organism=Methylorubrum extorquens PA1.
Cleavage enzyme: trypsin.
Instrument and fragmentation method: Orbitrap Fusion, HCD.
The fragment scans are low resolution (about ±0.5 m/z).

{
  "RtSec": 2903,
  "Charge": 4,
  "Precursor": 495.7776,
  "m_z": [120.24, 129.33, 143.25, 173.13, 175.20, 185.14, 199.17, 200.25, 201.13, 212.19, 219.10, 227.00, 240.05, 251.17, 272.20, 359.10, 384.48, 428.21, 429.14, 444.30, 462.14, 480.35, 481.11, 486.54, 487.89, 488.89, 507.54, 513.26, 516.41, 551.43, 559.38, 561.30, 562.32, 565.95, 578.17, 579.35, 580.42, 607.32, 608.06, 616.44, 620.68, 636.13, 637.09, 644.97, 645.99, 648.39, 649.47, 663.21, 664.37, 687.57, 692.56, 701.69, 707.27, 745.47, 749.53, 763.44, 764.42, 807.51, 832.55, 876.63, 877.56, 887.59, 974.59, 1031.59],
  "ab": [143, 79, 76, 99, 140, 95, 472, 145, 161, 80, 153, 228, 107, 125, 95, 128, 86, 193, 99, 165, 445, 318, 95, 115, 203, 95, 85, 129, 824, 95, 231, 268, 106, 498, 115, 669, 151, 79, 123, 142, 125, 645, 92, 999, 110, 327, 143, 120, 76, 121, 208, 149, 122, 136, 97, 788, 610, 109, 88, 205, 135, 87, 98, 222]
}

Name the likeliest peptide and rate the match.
{"HLGATVIGTVGSAEKAELAR": "99%"}

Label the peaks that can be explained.
175.20 → y1
251.17 → b2
444.30 → y8++
480.35 → b5
487.89 → y9++
516.41 → y10++
551.43 → a6
559.38 → y5
565.95 → y11++
579.35 → b6
580.42 → b6 13C
607.32 → y12-H2O++
616.44 → y12++
644.97 → y13++
687.57 → y6
692.56 → b7 or y14-H2O++
701.69 → y14++
749.53 → b8
832.55 → b9-H2O
887.59 → y8
974.59 → y9
1031.59 → y10